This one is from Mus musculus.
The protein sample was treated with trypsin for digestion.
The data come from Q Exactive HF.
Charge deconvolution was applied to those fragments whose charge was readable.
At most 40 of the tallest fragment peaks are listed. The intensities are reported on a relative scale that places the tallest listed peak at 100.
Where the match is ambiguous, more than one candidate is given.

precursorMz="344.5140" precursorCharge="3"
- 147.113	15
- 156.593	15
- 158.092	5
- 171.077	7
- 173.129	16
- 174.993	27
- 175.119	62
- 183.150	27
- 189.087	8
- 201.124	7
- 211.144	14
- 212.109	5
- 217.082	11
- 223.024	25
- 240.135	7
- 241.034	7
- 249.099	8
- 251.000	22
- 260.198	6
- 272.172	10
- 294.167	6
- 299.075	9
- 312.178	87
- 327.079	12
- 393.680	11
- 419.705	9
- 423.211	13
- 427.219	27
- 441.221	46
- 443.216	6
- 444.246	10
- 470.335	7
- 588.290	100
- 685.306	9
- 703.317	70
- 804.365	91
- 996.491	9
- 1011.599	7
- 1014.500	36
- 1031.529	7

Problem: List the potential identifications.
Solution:
1) KVTDFEHR, probability 99%

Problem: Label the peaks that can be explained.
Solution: 156.59 is y2²⁺, 158.09 is y1-NH3, 173.13 is int VT-CO, 175.12 is y1, 189.09 is int TD-CO, 201.12 is int VT, 211.14 is b2-NH3, 212.11 is y3-H2O²⁺, 217.08 is int TD, 294.17 is y2-H2O, 312.18 is y2, 393.68 is y6-H2O²⁺, 423.21 is y3-H2O, 427.22 is b4-NH3, 441.22 is y3, 443.22 is y7-H2O²⁺, 444.25 is b4, 588.29 is y4, 685.31 is y5-H2O, 703.32 is y5, 804.37 is y6, 1031.53 is parent

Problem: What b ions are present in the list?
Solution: b4.